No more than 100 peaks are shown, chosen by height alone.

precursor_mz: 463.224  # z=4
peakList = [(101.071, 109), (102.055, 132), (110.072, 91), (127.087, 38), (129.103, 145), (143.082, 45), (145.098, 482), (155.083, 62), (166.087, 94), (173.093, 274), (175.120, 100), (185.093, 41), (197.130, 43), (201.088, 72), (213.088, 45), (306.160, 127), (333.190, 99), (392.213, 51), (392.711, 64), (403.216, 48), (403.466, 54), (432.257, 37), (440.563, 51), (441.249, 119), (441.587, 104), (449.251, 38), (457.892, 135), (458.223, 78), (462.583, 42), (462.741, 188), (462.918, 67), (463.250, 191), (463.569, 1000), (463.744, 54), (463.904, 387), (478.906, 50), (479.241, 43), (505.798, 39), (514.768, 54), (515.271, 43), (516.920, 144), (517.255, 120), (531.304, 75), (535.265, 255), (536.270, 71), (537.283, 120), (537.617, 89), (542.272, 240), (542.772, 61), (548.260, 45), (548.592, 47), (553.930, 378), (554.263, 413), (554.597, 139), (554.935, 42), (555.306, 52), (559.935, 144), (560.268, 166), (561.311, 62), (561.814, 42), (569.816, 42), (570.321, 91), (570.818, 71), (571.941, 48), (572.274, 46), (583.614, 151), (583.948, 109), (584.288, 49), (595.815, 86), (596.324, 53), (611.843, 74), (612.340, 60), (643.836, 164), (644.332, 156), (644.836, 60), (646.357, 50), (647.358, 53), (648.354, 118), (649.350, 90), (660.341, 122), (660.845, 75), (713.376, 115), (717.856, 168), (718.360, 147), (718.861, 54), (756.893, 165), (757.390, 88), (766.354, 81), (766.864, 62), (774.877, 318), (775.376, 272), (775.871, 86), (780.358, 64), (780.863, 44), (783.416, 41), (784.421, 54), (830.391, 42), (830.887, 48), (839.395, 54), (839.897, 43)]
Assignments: 145.10 a2; 774.88 y12++; 173.09 b2; 775.38 y12++ isotope; 535.27 y4; 717.86 y11++; 560.27 y13+++ isotope; 583.61 y14+++; 718.36 y11++ isotope; 559.94 y13+++; 516.92 y12+++; 102.06 imm(E); 660.34 y10++; 517.26 y4-H2O; 648.35 y5; 583.95 y14+++ isotope; 175.12 y1; 333.19 y3; 775.87 y12++ 2nd isotope; 595.82 y9++; 660.85 y10++ isotope; 531.30 y8++; 536.27 y4 isotope; 155.08 b2-H2O; 718.86 y11++ 2nd isotope; 839.40 y13++; 440.56 y10+++; 478.91 y11+++; 830.89 y13-NH3++; 479.24 y11+++ isotope; 839.90 y13++ isotope; 830.39 y13-H2O++
Proposed peptide: TAENDEEREKLW[+15.9949]SAR
Conf.: good, 90%
PTMs: oxidation on W12
Intensity explained: 37%
From protein: Glycolate oxidase (SAMN02745219_02946, A0A1M6KQQ4)
Order not shown by the fragments: R8-K10, S13-A14

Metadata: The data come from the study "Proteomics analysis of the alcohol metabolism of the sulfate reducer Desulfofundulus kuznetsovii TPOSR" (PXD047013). The specimen is from Desulfofundulus sp. TPOSR. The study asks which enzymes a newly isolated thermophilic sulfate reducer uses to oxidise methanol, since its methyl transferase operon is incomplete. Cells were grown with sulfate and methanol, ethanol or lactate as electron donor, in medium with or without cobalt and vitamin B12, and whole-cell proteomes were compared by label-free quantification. Conditions of this sample: strain: TPOSR (DSM 110707); genome: GCF_011393055.1; material: cells; treatment: lactate (20 mM) as electron donor; time: mid-exponential phase. The digestion used trypsin. Acquired on Orbitrap Exploris 480 with HCD.